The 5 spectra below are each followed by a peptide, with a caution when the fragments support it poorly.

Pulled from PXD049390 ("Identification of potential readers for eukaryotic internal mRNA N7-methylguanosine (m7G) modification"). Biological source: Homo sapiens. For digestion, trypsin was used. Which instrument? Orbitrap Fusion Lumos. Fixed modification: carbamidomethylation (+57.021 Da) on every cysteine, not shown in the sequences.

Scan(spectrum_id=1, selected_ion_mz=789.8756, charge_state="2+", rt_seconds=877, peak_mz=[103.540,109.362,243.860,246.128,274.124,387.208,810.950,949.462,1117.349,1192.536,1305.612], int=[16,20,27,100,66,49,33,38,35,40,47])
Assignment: CLLNETTN[+0.9840]NKNEK (doubtful) or CLLNETTNN[+0.9840]KNEK (doubtful) or CLLNETTNNKN[+0.9840]EK (doubtful)
What each peak is, assuming the first: 246.128: a2 | 274.124: b2 | 387.208: b3 | 949.462: y8 | 1192.536: y10 | 1305.612: y11

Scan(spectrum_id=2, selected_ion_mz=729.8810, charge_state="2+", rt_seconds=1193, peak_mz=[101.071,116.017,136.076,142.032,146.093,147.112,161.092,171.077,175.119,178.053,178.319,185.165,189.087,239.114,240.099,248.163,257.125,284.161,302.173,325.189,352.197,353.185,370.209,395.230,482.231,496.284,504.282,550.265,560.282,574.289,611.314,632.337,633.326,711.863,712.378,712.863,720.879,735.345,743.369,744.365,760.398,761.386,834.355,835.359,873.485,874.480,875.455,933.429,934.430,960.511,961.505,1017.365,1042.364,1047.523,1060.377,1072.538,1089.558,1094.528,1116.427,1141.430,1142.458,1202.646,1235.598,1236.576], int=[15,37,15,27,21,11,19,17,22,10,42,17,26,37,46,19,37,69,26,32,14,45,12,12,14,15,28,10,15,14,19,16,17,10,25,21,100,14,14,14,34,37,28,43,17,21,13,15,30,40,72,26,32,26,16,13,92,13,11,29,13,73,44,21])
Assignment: QQIQSIQQ[+0.9840]SIER (leaning) or QQIQSIQ[+0.9840]QSIER (doubtful) or QQIQ[+0.9840]SIQQSIER (doubtful)
From protein: NHP2-like protein 1 (SNU13, P55769)
Location: 114-125
What each peak is, assuming the first: 101.071: a1 | 175.119: y1 | 239.114: b2-18 | 240.099: b2-17 | 257.125: b2 | 352.197: b3-18 | 353.185: b3-17 | 370.209: b3 | 504.282: y4 | 633.326: y5 | 720.879: precursor-18(2+) | 743.369: y6-18 | 744.365: y6-17 | 761.386: y6 | 874.480: y7 | 961.505: y8 | 1072.538: y9-17 | 1089.558: y9 | 1202.646: y10

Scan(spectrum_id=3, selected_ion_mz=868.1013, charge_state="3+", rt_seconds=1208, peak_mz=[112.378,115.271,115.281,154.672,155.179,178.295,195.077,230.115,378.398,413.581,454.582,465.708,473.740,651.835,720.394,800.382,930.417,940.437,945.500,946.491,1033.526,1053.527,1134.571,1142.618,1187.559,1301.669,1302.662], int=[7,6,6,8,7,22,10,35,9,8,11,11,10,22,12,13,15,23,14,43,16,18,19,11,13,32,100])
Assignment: TQPSSGVDSAVGTLPATSPQ[+0.9840]STSVQAK (leaning) or TQPSSGVDSAVGTLPATSPQSTSVQ[+0.9840]AK (doubtful)
From protein: Treacle protein (TCOF1, Q13428)
Location: 1094-1120
What each peak is, assuming the first: 230.115: b2 | 651.835: y13(2+) | 720.394: y7 | 930.417: b10 | 946.491: y9 | 1033.526: y10 | 1134.571: y11 | 1187.559: b13 | 1302.662: y13

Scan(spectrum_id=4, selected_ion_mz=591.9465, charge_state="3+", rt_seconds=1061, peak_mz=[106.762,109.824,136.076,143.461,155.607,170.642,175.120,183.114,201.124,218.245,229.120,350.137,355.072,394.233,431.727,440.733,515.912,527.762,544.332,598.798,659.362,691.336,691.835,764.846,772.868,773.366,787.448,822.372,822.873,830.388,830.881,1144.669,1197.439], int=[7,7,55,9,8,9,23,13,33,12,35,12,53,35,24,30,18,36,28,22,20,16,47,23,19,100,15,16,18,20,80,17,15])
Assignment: IDYGEYMDKN[+0.9840]NVRR (fairly confident) or IDYGEYMDKNN[+0.9840]VRR (doubtful)
Modified residues: deamidation on N10
Theoretical neutral mass: 1772.8152 Da
Matched intensity: 66%
From protein: Single-stranded DNA-binding protein, mitochondrial (SSBP1, Q04837)
Location: 114-127
What each peak is, assuming the first: 136.076: Imm-Y | 175.120: y1 | 201.124: a2 | 229.120: b2 | 350.137: int YGE | 394.233: y6(2+) | 515.912: y12(3+) | 544.332: y4 | 598.798: y9(2+) | 659.362: y5 | 691.835: y11(2+) | 764.846: y12-17(2+) | 773.366: y12(2+) | 787.448: y6 | 822.372: y13-17(2+) | 822.873: y13-17(2+) M+1 | 830.881: y13(2+)

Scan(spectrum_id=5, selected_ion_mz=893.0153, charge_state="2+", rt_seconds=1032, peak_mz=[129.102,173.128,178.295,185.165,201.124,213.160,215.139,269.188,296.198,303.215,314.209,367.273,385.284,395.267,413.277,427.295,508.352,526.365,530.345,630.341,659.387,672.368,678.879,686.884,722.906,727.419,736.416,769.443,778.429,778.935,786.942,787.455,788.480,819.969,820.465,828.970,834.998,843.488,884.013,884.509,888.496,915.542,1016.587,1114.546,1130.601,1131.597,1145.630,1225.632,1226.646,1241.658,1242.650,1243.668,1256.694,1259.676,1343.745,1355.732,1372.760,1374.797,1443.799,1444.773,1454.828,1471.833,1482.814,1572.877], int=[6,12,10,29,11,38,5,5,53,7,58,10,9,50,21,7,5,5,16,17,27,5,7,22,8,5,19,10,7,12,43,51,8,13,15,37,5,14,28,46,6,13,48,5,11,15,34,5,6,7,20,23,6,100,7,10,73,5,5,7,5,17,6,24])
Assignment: VLTVINQ[+0.9840]TQKENLRK (confident)
Modified residues: deamidation on Q7
Theoretical neutral mass: 1784.0156 Da
Matched intensity: 80%
From protein: Large ribosomal subunit protein uL29 (RPL35, P42766)
Location: 57-71
What each peak is: 129.102: y1-18 | 173.128: int TV-28 | 185.165: a2 | 201.124: int TV | 213.160: b2 | 215.139: int LT | 296.198: b3-18 | 303.215: y2 | 314.209: b3 | 385.284: a4 | 395.267: b4-18 | 413.277: b4 | 427.295: int LTVI | 508.352: b5-18 | 526.365: b5 | 530.345: y4 | 630.341: y10(2+) | 659.387: y5 | 686.884: y11(2+) | 727.419: y12-18(2+) | 736.416: y12(2+) | 769.443: b7 | 778.429: y13-17(2+) | 778.935: y13-17(2+) M+1 | 786.942: y13(2+) | 819.969: b14(2+) | 820.465: b14(2+) M+1 | 843.488: y14(2+) | 884.013: precursor-18(2+) | 884.509: precursor-17(2+) | 915.542: y7 | 1016.587: y8 | 1145.630: y9 | 1241.658: y10-18 | 1242.650: y10-17 | 1259.676: y10 | 1355.732: y11-17 | 1372.760: y11 | 1454.828: a13 | 1471.833: y12 | 1482.814: b13 | 1572.877: y13